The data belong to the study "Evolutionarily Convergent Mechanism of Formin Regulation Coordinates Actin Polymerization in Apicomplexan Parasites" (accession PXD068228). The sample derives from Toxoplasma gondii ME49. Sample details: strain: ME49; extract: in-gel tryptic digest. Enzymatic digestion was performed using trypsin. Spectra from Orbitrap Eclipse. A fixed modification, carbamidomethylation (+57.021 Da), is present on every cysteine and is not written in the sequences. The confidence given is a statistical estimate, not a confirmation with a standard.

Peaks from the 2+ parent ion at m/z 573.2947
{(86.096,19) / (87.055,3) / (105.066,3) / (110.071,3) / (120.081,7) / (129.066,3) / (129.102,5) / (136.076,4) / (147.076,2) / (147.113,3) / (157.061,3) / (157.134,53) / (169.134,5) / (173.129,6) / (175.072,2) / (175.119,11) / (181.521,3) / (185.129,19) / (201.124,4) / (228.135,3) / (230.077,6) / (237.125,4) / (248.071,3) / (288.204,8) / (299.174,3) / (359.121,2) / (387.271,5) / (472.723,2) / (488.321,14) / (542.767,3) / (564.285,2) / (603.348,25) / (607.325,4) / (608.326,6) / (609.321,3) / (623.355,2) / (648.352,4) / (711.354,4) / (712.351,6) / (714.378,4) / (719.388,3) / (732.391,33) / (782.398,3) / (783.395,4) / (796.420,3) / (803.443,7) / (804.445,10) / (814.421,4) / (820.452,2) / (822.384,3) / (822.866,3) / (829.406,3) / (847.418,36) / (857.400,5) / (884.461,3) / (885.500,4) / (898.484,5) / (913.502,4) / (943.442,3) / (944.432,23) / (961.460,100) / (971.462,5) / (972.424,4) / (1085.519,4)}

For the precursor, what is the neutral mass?
It is 1144.575 Da, since (m/z − 1.00728) × 2 gives that value.

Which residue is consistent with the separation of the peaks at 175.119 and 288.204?
It works out to 113.085, which fits leucine or isoleucine (L/I) (residue mass 113.084).

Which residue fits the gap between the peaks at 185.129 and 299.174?
The step is 114.045; asparagine (N) has residue mass 114.043 and matches it.

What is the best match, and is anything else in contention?
- ALNDEDTVLR (prob. 99%)

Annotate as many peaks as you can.
86.096 → L/I immonium
87.055 → N immonium
157.134 → a2
173.129 → internal-TV-CO
175.119 → y1
185.129 → b2
201.124 → internal-TV
228.135 → internal-LN
230.077 → internal-ND
288.204 → y2
299.174 → b3
359.121 → internal-NDE
387.271 → y3
472.723 → y8-NH3^2
488.321 → y4
564.285 → parent-H2O^2
603.348 → y5
714.378 → y6-H2O
732.391 → y6
829.406 → y7-H2O
847.418 → y7
943.442 → y8-H2O
944.432 → y8-NH3
961.460 → y8
971.462 → b9

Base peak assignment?
m/z 961.460 is due to y8, that is, the last 8 residues (NDEDTVLR), charge 1+.

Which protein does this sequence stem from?
Transmembrane protein (TGME49_230910, S8GKD0), residues 240 to 249.

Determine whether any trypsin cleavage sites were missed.
None.